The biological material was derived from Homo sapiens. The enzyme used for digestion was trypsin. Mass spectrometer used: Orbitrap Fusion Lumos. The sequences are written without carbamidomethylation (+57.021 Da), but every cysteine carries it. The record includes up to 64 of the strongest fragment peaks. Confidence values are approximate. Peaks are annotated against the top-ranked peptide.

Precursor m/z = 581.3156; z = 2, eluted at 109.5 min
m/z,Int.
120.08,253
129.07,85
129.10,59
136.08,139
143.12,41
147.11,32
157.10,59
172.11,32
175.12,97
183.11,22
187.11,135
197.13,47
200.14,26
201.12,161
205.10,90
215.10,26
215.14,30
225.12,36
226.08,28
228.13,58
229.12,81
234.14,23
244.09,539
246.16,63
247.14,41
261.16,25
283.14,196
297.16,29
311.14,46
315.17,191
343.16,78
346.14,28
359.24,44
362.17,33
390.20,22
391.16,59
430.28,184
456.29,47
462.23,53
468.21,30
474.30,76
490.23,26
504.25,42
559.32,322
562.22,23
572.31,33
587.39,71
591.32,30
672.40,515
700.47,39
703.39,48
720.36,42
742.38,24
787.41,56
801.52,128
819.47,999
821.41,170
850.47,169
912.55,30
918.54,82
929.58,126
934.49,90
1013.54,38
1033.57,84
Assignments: y1 = 175.12, y2 = 246.16, y3 = 359.24, y4 = 430.28, y5 = 559.32, y6 = 672.40, y7 = 819.47, y8 = 918.54, y9 = 1033.57, b2 = 129.07, b3 = 244.09, b4 = 343.16, b5 = 490.23, b3-H2O = 226.08, a4 = 315.17, a5 = 462.23, p-H2O^2+ = 572.31, int. DV-CO = 187.11, int. DV = 215.10, int. VF = 247.14, int. FL = 261.16, int. DVF = 362.17, int. FLE = 390.20, imm(F) = 120.08
Match: GADVFLEALAR (prob. 0.99)
Formula: C52H84N14O16
Precursor mass error: -2.0 ppm
Cleavages seen: 9 of 10
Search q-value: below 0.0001
Protein match: Glycogen [starch] synthase, muscle (GYS1, P13807)
Organism: Homo sapiens